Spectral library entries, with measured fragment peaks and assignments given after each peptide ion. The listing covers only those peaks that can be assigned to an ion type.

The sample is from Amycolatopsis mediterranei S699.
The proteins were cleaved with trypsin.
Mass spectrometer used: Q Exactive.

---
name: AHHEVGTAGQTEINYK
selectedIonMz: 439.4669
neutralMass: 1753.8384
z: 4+
ms2:
- m_z: 129.066
  y: 324
  label: "internal AG"
- m_z: 129.102
  y: 645
  label: "y_1-H2O+"
- m_z: 130.086
  y: 284
  label: "y_1-NH3+"
- m_z: 136.075
  y: 898
  label: "Y immonium"
- m_z: 147.113
  y: 474
  label: "y_1+"
- m_z: 209.104
  y: 324
  label: "b_2+"
- m_z: 228.134
  y: 275
  label: "internal IN"
- m_z: 231.096
  y: 221
  label: "internal TE"
- m_z: 310.175
  y: 673
  label: "y_2+"
- m_z: 316.154
  y: 185
  label: "b_6++"
- m_z: 328.151
  y: 233
  label: "b_3-H2O+"
- m_z: 346.161
  y: 347
  label: "b_3+"
- m_z: 357.668
  y: 536
  label: "b_7-H2O++"
- m_z: 366.674
  y: 574
  label: "b_7++"
- m_z: 375.199
  y: 172
  label: "y_6-H2O++"
- m_z: 393.187
  y: 481
  label: "b_8-H2O++"
- m_z: 402.193
  y: 598
  label: "b_8++"
- m_z: 407.191
  y: 367
  label: "y_3-NH3+"
- m_z: 421.699
  y: 248
  label: "b_9-H2O++"
- m_z: 424.218
  y: 809
  label: "y_3+"
- m_z: 430.701
  y: 360
  label: "b_9++"
- m_z: 475.202
  y: 525
  label: "b_4+"
- m_z: 537.303
  y: 1000
  label: "y_4+"
- m_z: 574.273
  y: 309
  label: "b_5+"
- m_z: 631.293
  y: 184
  label: "b_6+"
- m_z: 648.331
  y: 271
  label: "y_5-H2O+"
- m_z: 666.343
  y: 507
  label: "y_5+"
- m_z: 714.330
  y: 399
  label: "b_7-H2O+"
- m_z: 732.347
  y: 259
  label: "b_7+"
- m_z: 767.394
  y: 466
  label: "y_6+"
- m_z: 803.378
  y: 203
  label: "b_8+"
- m_z: 860.402
  y: 214
  label: "b_9+"
P(correct): 99%

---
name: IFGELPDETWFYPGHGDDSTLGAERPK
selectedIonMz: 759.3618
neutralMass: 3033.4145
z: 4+
ms2:
- m_z: 213.087
  y: 257
  label: "internal PD"
- m_z: 233.165
  y: 911
  label: "a_2+"
- m_z: 243.134
  y: 63
  label: "internal EL"
- m_z: 261.159
  y: 351
  label: "b_2+"
- m_z: 300.155
  y: 307
  label: "internal GEL"
- m_z: 318.181
  y: 91
  label: "b_3+"
- m_z: 334.139
  y: 504
  label: "internal FGE"
- m_z: 342.129
  y: 315
  label: "internal PDE"
- m_z: 400.265
  y: 48
  label: "y_3+"
- m_z: 419.228
  y: 164
  label: "a_4+"
- m_z: 443.176
  y: 215
  label: "internal PDET"
- m_z: 447.225
  y: 416
  label: "b_4+"
- m_z: 455.212
  y: 48
  label: "internal ELPD"
- m_z: 532.314
  y: 85
  label: "a_5+"
- m_z: 560.311
  y: 68
  label: "b_5+"
- m_z: 600.346
  y: 65
  label: "y_5+"
- m_z: 629.253
  y: 80
  label: "internal PDETW"
- m_z: 657.367
  y: 591
  label: "b_6+"
- m_z: 691.836
  y: 153
  label: "y_13++"
- m_z: 720.347
  y: 63
  label: "y_14++"
- m_z: 768.871
  y: 1000
  label: "y_15++"
- m_z: 776.321
  y: 80
  label: "internal PDETWF"
- m_z: 825.713
  y: 162
  label: "y_22+++"
- m_z: 850.408
  y: 369
  label: "y_16++"
- m_z: 850.905
  y: 607
  label: "y_16++ 13C"
- m_z: 923.935
  y: 237
  label: "b_16++"
- m_z: 924.431
  y: 406
  label: "b_16++ 13C"
- m_z: 958.516
  y: 219
  label: "y_9+"
- m_z: 1008.454
  y: 61
  label: "y_18-NH3++"
- m_z: 1016.972
  y: 80
  label: "y_18++"
- m_z: 1189.557
  y: 83
  label: "b_21++"
- m_z: 1229.565
  y: 57
  label: "y_22-NH3++"
- m_z: 1238.051
  y: 60
  label: "y_22++"
- m_z: 1245.592
  y: 170
  label: "y_12+"
- m_z: 1536.736
  y: 158
  label: "y_15+"
- m_z: 1537.727
  y: 209
  label: "y_15+ 13C"
P(correct): 99%

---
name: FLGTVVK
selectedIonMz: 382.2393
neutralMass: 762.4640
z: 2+
ms2:
- m_z: 72.081
  y: 86
  label: "V immonium"
- m_z: 84.081
  y: 32
  label: "K-NH3 immonium"
- m_z: 86.097
  y: 358
  label: "L/I immonium"
- m_z: 120.081
  y: 1000
  label: "F immonium"
- m_z: 129.102
  y: 78
  label: "y_1-H2O+"
- m_z: 130.086
  y: 41
  label: "y_1-NH3+"
- m_z: 147.112
  y: 107
  label: "y_1+"
- m_z: 215.139
  y: 40
  label: "y_4-NH3++"
- m_z: 228.170
  y: 25
  label: "y_2-H2O+"
- m_z: 233.164
  y: 455
  label: "a_2+"
- m_z: 240.134
  y: 169
  label: "internal GTV-H2O"
- m_z: 246.181
  y: 147
  label: "y_2+"
- m_z: 258.144
  y: 89
  label: "internal GTV"
- m_z: 261.156
  y: 182
  label: "b_2+"
- m_z: 272.161
  y: 10
  label: "internal LGT"
- m_z: 345.249
  y: 31
  label: "y_3+"
- m_z: 357.212
  y: 40
  label: "internal GTVV"
- m_z: 371.228
  y: 21
  label: "internal LGTV"
- m_z: 446.298
  y: 16
  label: "y_4+"
- m_z: 485.307
  y: 53
  label: "y_5-H2O+"
- m_z: 503.318
  y: 411
  label: "y_5+"
- m_z: 598.390
  y: 13
  label: "y_6-H2O+"
- m_z: 616.402
  y: 129
  label: "y_6+"
P(correct): 99%